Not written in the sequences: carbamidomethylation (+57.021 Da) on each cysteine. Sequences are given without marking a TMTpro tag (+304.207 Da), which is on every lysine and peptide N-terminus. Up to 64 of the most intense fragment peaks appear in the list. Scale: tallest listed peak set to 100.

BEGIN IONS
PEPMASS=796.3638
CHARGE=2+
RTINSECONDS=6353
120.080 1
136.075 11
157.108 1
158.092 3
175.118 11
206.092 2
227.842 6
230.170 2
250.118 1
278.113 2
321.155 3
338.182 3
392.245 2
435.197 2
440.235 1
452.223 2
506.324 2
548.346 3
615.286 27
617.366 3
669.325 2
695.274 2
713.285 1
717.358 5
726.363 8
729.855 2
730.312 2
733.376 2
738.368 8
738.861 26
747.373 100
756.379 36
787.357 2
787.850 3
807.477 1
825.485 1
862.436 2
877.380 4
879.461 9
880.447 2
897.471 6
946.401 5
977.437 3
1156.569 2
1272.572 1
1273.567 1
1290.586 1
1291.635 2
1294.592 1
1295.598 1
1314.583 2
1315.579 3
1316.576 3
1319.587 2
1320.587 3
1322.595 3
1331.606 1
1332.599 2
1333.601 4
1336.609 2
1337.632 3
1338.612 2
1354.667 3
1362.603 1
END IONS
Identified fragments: 175.118 y(1), 338.182 y(2), 452.223 y(3), 615.286 y(4), 730.312 y(5), 877.380 y(6), 392.245 b(1), 548.346 b(2), 977.437 b(5), 157.108 y(1)-H2O, 158.092 y(1)-NH3, 321.155 y(2)-NH3, 435.197 y(3)-NH3, 713.285 y(5)-NH3, 946.401 y(7)-H3PO4, 617.366 b(3)-H3PO4, 879.461 b(5)-H3PO4, 440.235 b(5)-H3PO4²⁺, 1156.569 b(7)-H3PO4, 747.373 p-H3PO4²⁺, 787.357 p-H2O²⁺, 787.850 p-NH3²⁺, 250.118 YN-CO internal, 278.113 YN internal, 120.080 F immonium, 136.075 Y immonium
Match: SRS(+79.97)FDYNYR
Confidence in the match: 99%
Mods: phosphorylation on S3; Intensity explained: 57%; Backbone bonds with an ion: 8 of 8; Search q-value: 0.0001; Species: Homo sapiens; Order taken from the database: none

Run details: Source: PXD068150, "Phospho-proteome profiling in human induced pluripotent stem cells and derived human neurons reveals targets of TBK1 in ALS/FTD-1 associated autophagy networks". Sampled organism(s): Homo sapiens. Conditions of this sample: method: TMTpro 18-plex, Orbitrap HCD MS2. Peptides were produced with trypsin as the protease. The data were collected using HCD fragmentation.